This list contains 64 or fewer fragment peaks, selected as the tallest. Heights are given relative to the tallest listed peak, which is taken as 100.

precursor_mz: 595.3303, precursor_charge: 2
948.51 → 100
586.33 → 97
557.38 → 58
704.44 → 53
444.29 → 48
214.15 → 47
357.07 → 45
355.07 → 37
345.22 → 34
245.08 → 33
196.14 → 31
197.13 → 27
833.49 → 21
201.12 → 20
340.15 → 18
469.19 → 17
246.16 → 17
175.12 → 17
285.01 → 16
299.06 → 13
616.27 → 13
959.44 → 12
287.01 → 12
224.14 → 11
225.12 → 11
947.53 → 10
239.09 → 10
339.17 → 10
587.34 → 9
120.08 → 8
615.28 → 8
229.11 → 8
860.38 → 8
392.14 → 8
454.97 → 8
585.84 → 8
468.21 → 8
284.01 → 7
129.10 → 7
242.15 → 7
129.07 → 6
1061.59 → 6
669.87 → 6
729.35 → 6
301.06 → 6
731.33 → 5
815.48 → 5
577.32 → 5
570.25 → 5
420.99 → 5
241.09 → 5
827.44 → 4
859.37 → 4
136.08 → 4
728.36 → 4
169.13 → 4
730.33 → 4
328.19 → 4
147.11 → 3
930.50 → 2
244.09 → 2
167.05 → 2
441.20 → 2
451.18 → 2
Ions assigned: 175.12 is y1 +R, 246.16 is y2 +A, 345.22 is y3 +V, 444.29 is y4 +V, 557.38 is y5 +L, 704.44 is y6 +F, 833.49 is y7 +Q[Deamidated], 948.51 is y8 +D, 1061.59 is y9 +I, 242.15 is b2 +QI, 328.19 is y3-17, 930.50 is y8-18, 224.14 is b2-18, 225.12 is b2-17, 339.17 is b3-18, 340.15 is b3-17, 468.21 is b4-18, 469.19 is b4-17, 615.28 is b5-18, 616.27 is b5-17, 728.36 is b6-18, 729.35 is b6-17, 214.15 is a2, 586.33 is precursor-18^2+, 245.08 is internal DQ[Deamidated], 392.14 is internal DQ[Deamidated]F, 120.08 is imm. F
Matches:
#1 QIDQ[Deamidated]FLVVAR - 0.99
Monoisotopic mass: 1188.6503 Da | Precursor mass error: -3.5 ppm | Bonds covered: 9 of 9 | Precursor neutral mass: 1188.646 Da | Order not fixed by the main ion series: none

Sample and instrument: Species sampled: Homo sapiens. Enzyme: trypsin. Fragmentation was done with HCD.